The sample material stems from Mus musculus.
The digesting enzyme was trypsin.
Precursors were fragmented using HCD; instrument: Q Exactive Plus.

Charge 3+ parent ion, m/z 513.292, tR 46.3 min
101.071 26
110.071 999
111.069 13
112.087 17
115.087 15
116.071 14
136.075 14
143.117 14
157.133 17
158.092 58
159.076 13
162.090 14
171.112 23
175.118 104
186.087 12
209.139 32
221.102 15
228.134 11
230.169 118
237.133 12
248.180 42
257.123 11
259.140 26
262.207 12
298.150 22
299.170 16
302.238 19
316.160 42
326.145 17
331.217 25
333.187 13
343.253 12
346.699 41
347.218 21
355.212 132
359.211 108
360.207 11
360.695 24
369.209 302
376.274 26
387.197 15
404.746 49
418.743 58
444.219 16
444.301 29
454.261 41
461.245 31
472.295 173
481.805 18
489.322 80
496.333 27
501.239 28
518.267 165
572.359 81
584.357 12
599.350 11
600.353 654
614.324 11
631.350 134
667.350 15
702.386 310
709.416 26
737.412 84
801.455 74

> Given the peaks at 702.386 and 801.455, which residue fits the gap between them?
The peaks are 99.069 apart, matching valine (V) with residue mass 99.068.

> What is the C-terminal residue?
R, that is, arginine.

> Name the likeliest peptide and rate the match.
(+229.16)-ELQHVALGGAGTR, 99%

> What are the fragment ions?
101.071: imm. Q
110.071: imm. H
112.087: imm. R-NH3
143.117: VA-CO internal
158.092: y1-NH3
159.076: GT internal
171.112: VA internal
175.118: y1
186.087: GGA internal
209.139: HV-CO internal
228.134: LGG internal
230.169: intact tag
237.133: HV internal
259.140: y2-NH3
299.170: ALGG internal
316.160: y3-NH3
331.217: a1
333.187: y3
359.211: b1
360.207: b4-H2O++
360.695: b4-NH3++
369.209: b4++
387.197: y4-NH3
418.743: b5++
444.219: y5-NH3
444.301: a2
454.261: b6++
461.245: y5
472.295: b2
501.239: y6-NH3
518.267: y6
572.359: a3
600.353: b3
614.324: y7-NH3
631.350: y7
702.386: y8
709.416: a4
737.412: b4
801.455: y9

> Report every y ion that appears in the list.
y1, y3, y5, y6, y7, y8 and y9.

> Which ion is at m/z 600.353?
The ion b3 accounts for m/z 600.353: the first 3 residues (ELQ), charge 1+.